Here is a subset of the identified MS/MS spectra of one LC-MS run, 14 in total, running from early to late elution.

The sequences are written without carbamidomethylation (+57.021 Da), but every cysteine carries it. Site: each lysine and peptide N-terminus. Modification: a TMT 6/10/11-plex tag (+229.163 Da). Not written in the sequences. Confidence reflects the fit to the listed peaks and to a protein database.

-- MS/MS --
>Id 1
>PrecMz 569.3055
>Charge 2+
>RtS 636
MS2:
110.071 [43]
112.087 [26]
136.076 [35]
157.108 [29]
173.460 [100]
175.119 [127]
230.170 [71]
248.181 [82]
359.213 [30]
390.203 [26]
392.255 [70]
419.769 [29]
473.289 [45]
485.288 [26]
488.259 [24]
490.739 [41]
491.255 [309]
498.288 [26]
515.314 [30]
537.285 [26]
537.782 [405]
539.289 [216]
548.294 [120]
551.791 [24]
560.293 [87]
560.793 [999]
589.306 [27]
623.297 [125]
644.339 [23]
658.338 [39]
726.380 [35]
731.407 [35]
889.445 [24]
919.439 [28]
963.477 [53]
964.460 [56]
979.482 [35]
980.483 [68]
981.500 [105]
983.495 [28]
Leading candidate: ERPMYGR (90%)
Mass error: +0.1 ppm
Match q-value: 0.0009
Fragment matches:
560.793 → precursor-NH3^2
175.119 → y1
623.297 → y5
230.170 → cleaved tag
726.380 → b4-NH3
136.076 → immonium Y
515.314 → b2
359.213 → b1
157.108 → y1-H2O
498.288 → b2-NH3
112.087 → immonium R-NH3
390.203 → y6^2
889.445 → b5-NH3

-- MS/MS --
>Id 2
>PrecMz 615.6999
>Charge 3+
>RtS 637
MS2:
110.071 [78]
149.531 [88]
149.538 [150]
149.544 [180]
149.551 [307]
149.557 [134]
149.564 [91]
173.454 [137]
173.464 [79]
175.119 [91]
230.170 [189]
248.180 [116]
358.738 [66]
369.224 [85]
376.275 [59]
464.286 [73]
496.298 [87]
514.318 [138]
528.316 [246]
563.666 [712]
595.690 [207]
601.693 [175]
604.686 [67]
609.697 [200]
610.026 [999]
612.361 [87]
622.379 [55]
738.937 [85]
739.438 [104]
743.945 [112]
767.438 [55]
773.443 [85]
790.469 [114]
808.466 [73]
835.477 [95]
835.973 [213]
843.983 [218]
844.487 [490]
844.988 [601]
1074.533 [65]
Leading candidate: EKPNQPAPRPPR (99%)
Mass error: -0.4 ppm
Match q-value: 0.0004
Fragment matches:
610.026 → precursor-NH3^3
528.316 → b5^2
609.697 → precursor-H2O^3
230.170 → cleaved tag
790.469 → y7
743.945 → y11^2
739.438 → b9^2 isotope
175.119 → y1
496.298 → y11^3
612.361 → b7^2
738.937 → b9^2
773.443 → y7-NH3
369.224 → y3
464.286 → b4^2
358.738 → b2^2
622.379 → y5

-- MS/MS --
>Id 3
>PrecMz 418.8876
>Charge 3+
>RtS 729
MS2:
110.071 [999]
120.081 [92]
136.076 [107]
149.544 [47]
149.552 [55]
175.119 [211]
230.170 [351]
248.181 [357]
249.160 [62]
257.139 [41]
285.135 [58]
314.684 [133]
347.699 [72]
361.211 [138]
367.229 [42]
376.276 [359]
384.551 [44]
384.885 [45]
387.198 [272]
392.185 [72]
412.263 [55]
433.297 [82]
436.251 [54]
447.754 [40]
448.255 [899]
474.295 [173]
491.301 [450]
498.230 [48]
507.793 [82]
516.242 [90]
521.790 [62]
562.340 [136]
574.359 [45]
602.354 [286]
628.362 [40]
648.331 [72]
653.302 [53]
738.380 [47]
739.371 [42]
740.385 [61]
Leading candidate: MLQHEPDR (99%)
Mass error: +1.6 ppm
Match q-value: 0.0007
Fragment matches:
110.071 → immonium H
230.170 → cleaved tag
602.354 → b3
387.198 → y3
175.119 → y1
474.295 → b2
361.211 → b1
516.242 → y4
653.302 → y5
498.230 → y4-H2O
574.359 → a3

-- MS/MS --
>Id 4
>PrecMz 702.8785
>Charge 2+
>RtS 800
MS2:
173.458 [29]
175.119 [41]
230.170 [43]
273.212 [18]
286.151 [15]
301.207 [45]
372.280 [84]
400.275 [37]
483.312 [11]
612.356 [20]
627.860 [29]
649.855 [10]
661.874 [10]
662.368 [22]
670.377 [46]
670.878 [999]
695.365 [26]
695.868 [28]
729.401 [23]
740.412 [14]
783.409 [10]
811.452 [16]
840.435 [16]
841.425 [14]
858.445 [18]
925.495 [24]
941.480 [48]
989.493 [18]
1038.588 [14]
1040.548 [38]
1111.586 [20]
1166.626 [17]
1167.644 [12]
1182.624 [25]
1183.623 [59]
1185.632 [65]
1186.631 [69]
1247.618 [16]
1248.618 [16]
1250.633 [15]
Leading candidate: AVM(ox)EQANLQR (99%)
Mass error: +2.2 ppm
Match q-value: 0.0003
Fragment matches:
670.878 → precursor-CH4SO^2
372.280 → a2
941.480 → y8-CH4SO
301.207 → b1
230.170 → cleaved tag
175.119 → y1
1040.548 → y9-CH4SO
400.275 → b2
925.495 → b7-CH4SO
729.401 → y6
612.356 → b4-CH4SO
273.212 → a1
989.493 → b7
858.445 → y7
811.452 → b6-CH4SO
840.435 → y7-H2O
286.151 → y2-NH3
740.412 → b5-CH4SO
483.312 → b3-CH4SO

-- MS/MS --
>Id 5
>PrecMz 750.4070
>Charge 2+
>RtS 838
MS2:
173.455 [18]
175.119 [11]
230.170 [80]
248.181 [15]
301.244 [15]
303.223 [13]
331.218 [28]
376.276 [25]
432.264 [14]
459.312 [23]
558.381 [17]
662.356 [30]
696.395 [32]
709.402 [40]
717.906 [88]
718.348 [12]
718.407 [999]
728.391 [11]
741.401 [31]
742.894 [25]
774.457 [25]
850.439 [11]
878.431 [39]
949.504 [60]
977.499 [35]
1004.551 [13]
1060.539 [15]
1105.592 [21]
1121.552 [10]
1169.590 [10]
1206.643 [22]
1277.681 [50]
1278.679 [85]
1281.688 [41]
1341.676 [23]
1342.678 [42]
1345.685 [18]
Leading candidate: TTTESEVM(ox)K (90%)
Mass error: +2.7 ppm
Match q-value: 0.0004
Fragment matches:
718.407 → precursor-CH4SO^2
230.170 → cleaved tag
949.504 → a7
878.431 → b6
977.499 → b7
741.401 → precursor-H2O^2
662.356 → b4
331.218 → b1
376.276 → y1
774.457 → y5-CH4SO
459.312 → y2-CH4SO
1105.592 → y8-CH4SO
558.381 → y3-CH4SO
1060.539 → b8-CH4SO
432.264 → b2
303.223 → a1
1004.551 → y7-CH4SO
850.439 → a6
1169.590 → y8

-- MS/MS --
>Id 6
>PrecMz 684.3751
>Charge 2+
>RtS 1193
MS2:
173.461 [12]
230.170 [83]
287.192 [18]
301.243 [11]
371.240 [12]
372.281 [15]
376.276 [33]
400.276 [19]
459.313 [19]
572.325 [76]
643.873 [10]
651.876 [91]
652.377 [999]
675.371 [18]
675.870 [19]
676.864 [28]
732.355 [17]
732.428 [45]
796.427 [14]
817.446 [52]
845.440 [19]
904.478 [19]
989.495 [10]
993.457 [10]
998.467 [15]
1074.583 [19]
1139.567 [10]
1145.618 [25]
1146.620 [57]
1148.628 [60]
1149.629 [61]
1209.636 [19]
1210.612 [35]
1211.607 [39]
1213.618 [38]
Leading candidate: GLGDCIM(ox)K (90%)
Mass error: +0.2 ppm
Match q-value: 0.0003
Fragment matches:
652.377 → precursor-CH4SO^2
230.170 → cleaved tag
572.325 → b4
817.446 → a6
732.428 → y4-CH4SO
376.276 → y1
459.313 → y2-CH4SO
904.478 → y6-CH4SO
845.440 → b6
675.870 → precursor-H2O^2 isotope
400.276 → b2
675.371 → precursor-H2O^2
287.192 → b1
732.355 → b5
372.281 → a2
796.427 → y4

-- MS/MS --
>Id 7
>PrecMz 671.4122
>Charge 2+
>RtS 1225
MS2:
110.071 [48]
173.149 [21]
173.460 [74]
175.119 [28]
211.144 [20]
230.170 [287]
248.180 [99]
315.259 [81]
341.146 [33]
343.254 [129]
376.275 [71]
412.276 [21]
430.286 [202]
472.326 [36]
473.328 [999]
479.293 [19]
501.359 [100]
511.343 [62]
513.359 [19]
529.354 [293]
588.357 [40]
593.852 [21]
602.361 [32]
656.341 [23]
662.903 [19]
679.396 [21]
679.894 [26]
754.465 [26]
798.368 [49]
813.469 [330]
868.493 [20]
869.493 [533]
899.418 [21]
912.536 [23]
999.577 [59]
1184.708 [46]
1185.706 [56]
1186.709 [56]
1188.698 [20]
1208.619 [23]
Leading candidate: ISVPQDPK (99%)
Mass error: +2.2 ppm
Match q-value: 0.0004
Fragment matches:
473.328 → y2
869.493 → b6
813.469 → y5
529.354 → b3
230.170 → cleaved tag
430.286 → b2
343.254 → b1
501.359 → a3
315.259 → a1
376.275 → y1
511.343 → b3-H2O
588.357 → y3
341.146 → int PQD
754.465 → b5
912.536 → y6
412.276 → b2-H2O
662.903 → precursor-NH3^2

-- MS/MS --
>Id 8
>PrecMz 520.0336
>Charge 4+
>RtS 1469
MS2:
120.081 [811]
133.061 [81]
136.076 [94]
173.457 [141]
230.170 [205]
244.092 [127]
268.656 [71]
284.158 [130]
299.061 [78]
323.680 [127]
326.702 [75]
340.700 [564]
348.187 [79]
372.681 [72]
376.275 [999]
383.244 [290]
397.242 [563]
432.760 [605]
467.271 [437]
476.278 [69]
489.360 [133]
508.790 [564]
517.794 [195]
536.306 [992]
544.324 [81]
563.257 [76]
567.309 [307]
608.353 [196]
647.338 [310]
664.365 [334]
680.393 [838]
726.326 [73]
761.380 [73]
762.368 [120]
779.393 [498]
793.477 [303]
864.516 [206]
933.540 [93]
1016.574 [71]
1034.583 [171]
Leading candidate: HAELIASTFVDQCK (99%)
Mass error: -1.3 ppm
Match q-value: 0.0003
Fragment matches:
376.275 → y1
536.306 → y2
680.393 → b4
120.081 → immonium F
432.760 → b6^2
340.700 → b4^2
397.242 → b5^2
779.393 → y4
467.271 → b7-H2O^2
664.365 → y3
647.338 → y3-NH3
567.309 → b3
793.477 → b5
864.516 → b6
230.170 → cleaved tag
517.794 → b8-H2O^2
1034.583 → b8-H2O
284.158 → b3^2
244.092 → int DQ
762.368 → y4-NH3
933.540 → b7-H2O
761.380 → y4-H2O
268.656 → y2^2
476.278 → b7^2

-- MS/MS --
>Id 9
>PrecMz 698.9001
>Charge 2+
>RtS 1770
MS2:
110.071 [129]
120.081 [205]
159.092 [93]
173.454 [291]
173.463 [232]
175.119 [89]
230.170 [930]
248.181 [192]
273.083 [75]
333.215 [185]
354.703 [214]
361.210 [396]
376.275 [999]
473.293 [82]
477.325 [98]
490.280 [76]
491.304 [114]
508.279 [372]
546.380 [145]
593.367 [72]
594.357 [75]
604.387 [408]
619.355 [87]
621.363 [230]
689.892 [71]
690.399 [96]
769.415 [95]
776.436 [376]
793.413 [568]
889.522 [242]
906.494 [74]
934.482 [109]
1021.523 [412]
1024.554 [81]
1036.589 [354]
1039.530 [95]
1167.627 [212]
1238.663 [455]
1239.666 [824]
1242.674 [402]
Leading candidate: MFIGDLDK (99%)
Mass error: +1.3 ppm
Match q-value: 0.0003
Fragment matches:
376.275 → y1
230.170 → cleaved tag
793.413 → b5
1021.523 → b7
604.387 → y3
361.210 → b1
776.436 → y5
508.279 → b2
1036.589 → y7
889.522 → y6
621.363 → b3
120.081 → immonium F
333.215 → a1
491.304 → y2
690.399 → precursor-H2O^2 isotope
473.293 → y2-H2O
906.494 → b6
593.367 → a3
689.892 → precursor-H2O^2

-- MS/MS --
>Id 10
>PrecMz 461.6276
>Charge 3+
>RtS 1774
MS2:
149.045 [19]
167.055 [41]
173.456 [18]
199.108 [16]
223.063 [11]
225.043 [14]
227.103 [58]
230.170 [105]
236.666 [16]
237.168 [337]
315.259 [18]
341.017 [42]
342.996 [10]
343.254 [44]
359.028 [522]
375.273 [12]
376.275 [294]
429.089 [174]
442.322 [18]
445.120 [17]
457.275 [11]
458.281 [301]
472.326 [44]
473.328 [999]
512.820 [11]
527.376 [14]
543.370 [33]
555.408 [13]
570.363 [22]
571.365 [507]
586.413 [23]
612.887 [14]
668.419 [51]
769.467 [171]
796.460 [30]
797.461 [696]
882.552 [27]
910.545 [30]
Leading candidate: LDLPEIPK (99%)
Mass error: +1.7 ppm
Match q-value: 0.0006
Fragment matches:
473.328 → y2
797.461 → b5
571.365 → b3
237.168 → y2^2
458.281 → b2
376.275 → y1
769.467 → a5
230.170 → cleaved tag
227.103 → int PE
668.419 → b4
343.254 → b1
543.370 → a3
910.545 → b6
882.552 → a6
586.413 → y3
315.259 → a1
199.108 → int PE-CO

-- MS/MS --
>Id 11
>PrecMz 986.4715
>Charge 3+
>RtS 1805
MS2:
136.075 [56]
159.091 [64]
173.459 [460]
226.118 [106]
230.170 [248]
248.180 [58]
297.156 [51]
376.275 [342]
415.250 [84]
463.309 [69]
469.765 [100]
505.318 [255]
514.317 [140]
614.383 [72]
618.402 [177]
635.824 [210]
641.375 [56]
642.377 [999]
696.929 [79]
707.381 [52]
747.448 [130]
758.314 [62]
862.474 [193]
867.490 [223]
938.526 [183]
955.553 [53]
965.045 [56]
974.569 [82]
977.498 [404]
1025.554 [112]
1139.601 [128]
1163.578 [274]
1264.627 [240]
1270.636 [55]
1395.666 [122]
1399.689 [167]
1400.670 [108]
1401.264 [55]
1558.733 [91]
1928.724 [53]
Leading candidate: GQVQPQASNMEYMTWDDELEK (99%)
Mass error: -2.1 ppm
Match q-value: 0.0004
Fragment matches:
642.377 → b4
977.498 → y6
376.275 → y1
1163.578 → y7
505.318 → y2
230.170 → cleaved tag
1264.627 → y8
867.490 → b6
862.474 → y5
938.526 → b7
618.402 → y3
1399.689 → b11
514.317 → b3
747.448 → y4
1139.601 → b9
1395.666 → y9
1025.554 → b8
226.118 → int QP
1558.733 → y10
415.250 → b2
614.383 → a4
159.091 → immonium W
136.075 → immonium Y
1270.636 → b10
297.156 → int PQA

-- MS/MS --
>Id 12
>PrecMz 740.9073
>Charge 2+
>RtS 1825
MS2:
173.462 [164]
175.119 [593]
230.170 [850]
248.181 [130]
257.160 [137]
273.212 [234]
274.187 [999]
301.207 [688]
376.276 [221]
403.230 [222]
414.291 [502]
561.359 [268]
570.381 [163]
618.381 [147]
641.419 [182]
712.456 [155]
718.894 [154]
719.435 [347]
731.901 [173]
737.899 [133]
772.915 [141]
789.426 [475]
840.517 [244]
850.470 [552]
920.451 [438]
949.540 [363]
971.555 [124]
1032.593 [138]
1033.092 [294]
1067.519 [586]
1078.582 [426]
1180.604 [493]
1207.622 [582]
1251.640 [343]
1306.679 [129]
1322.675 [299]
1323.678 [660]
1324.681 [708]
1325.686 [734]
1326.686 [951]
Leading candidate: ALFGTMVEEVR (99%)
Mass error: +2.8 ppm
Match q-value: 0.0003
Fragment matches:
274.187 → y2
230.170 → cleaved tag
301.207 → b1
175.119 → y1
1067.519 → y9
1207.622 → b9
850.470 → b6
414.291 → b2
1180.604 → y10
920.451 → y8
1078.582 → b8
949.540 → b7
719.435 → b5
561.359 → b3
273.212 → a1
403.230 → y3
731.901 → precursor-H2O^2
618.381 → b4
257.160 → y2-NH3
1306.679 → b10

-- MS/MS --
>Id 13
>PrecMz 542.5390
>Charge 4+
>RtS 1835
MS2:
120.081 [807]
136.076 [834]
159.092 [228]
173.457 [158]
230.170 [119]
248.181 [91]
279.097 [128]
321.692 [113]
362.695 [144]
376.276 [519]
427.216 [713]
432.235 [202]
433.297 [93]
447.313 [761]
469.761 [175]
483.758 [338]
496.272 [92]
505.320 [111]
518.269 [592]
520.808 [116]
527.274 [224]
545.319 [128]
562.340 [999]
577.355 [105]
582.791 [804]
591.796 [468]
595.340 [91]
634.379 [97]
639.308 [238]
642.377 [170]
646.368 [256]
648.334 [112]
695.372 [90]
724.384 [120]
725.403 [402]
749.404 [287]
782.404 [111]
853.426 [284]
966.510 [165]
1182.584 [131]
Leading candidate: EHVEEISELFYDAK (99%)
Mass error: +0.9 ppm
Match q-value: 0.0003
Fragment matches:
562.340 → y3
136.076 → immonium Y
120.081 → immonium F
582.791 → b8-H2O^2
447.313 → y2
427.216 → b5^2
518.269 → b7-H2O^2
376.276 → y1
591.796 → b8^2
725.403 → y4
483.758 → b6^2
853.426 → b5
527.274 → b7^2
966.510 → b6
362.695 → b4^2
1182.584 → b8
279.097 → int YD
545.319 → y3-NH3
724.384 → b4
230.170 → cleaved tag
648.334 → b9^2
496.272 → b2
595.340 → b3

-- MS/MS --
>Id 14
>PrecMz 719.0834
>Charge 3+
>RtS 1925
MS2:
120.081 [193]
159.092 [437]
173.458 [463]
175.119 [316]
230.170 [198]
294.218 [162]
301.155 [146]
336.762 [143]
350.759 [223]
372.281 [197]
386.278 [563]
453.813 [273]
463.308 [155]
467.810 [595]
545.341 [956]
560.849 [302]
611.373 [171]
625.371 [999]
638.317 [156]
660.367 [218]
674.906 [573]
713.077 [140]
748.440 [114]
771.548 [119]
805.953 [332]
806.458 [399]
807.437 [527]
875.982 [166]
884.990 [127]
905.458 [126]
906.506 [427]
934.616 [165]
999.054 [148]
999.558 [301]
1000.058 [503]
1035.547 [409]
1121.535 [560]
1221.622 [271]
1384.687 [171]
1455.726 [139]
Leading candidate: KIAYWEVFDGTVIR (99%)
Mass error: +1.9 ppm
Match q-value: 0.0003
Fragment matches:
625.371 → b6^2
545.341 → y5
467.810 → b4^2
674.906 → b7^2
386.278 → b3^2
807.437 → y7
159.092 → immonium W
906.506 → y8
1035.547 → y9
806.458 → b9^2 isotope
805.953 → b9^2
175.119 → y1
560.849 → b5^2
1221.622 → y10
350.759 → b2^2
660.367 → y6
230.170 → cleaved tag
120.081 → immonium F
1384.687 → y11
875.982 → b11-H2O^2
934.616 → b4
294.218 → b1^2
713.077 → precursor-H2O^3
1455.726 → y12
884.990 → b11^2
771.548 → b3
748.440 → b8^2

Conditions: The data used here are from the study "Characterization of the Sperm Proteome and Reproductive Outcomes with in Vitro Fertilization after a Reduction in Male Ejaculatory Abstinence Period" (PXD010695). Species: Homo sapiens. The sample: material: sperm from semen; clinical group: normal. The protease used was trypsin. Data were collected with HCD fragmentation on Orbitrap Fusion.